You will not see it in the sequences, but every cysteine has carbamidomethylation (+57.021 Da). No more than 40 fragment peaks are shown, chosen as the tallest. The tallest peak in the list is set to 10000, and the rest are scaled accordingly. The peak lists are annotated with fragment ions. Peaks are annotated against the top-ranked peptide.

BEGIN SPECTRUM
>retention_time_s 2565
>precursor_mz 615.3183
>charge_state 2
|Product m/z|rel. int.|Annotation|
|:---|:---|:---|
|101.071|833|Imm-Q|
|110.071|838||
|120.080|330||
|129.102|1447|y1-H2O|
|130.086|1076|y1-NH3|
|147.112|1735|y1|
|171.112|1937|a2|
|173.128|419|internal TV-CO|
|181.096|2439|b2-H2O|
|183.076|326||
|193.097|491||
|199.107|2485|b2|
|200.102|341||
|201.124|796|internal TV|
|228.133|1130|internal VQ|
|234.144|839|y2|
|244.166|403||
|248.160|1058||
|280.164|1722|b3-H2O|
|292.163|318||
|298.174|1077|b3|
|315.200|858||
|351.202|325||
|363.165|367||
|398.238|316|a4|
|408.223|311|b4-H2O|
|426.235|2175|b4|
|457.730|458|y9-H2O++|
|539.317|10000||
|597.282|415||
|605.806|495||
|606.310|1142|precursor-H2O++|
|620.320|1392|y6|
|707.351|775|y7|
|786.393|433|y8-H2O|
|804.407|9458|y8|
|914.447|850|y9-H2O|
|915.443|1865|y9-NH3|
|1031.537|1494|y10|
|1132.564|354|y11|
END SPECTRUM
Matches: {"PTVQPSPSTTSK": "very high, 99%"}
Modified residues: none; Chemical formula: C52H88N14O20; Mass error: -6.4 ppm; Intensity explained: 70%; Backbone bonds with an ion: 8 of 11; From protein: Sialomucin core protein 24 (CD164, Q04900); Position in protein: 126-137; Organism: Homo sapiens; Observed mass: 1228.622 Da

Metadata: Taxon: Homo sapiens. Peptides were generated by digestion with trypsin. Spectra were acquired by HCD fragmentation.